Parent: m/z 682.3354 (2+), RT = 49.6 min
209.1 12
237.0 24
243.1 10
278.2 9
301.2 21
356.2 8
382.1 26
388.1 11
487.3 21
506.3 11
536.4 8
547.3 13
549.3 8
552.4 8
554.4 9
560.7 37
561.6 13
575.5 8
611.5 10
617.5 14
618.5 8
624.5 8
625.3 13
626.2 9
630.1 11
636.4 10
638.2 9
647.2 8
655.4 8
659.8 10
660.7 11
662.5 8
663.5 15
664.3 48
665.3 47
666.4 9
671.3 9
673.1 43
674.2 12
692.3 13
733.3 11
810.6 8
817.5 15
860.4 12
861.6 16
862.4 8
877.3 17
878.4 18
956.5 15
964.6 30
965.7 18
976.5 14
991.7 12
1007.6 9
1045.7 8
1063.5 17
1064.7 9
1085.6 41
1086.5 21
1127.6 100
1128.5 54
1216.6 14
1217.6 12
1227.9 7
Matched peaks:
mz,ion
301.2,y3
388.1,y4
487.3,y5
817.5,y8
964.6,y9
1127.6,y10
237.0,b2
547.3,b4
877.3,b7
976.5,b8
1063.5,b9
382.1,b3-H2O
860.4,b7-NH3
209.1,a2
673.1,precursor-H2O++
965.7,y9 M+1
1128.5,y10 M+1
Rank 1: HVYFSQDVSPGK
How sure: firm
Also possible: none in contention
Modified residues: none
Calculated monoisotopic mass: 1362.6568 Da
Source protein: WD40-like repeat/amidohydrolase domain protein (MXAN_0075, Q1DG65)
Location: 168-179
Neutral mass: 1362.656 Da
Stretches of unproven order: H1-V2, S5-D7, P10-K12

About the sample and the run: Material from Myxococcus xanthus DK 1622 was analysed. Recorded for this sample: strain: DK1622; material: colony cells from interaction zone; medium: CTT agar (1.5%); pairing: wild type with wild type (non-boundary); genotype: wild type. For digestion, trypsin was used. Fragmentation: CID; instrument: LTQ Orbitrap Velos. Low-resolution MS/MS; allow 0.5 m/z on fragment masses.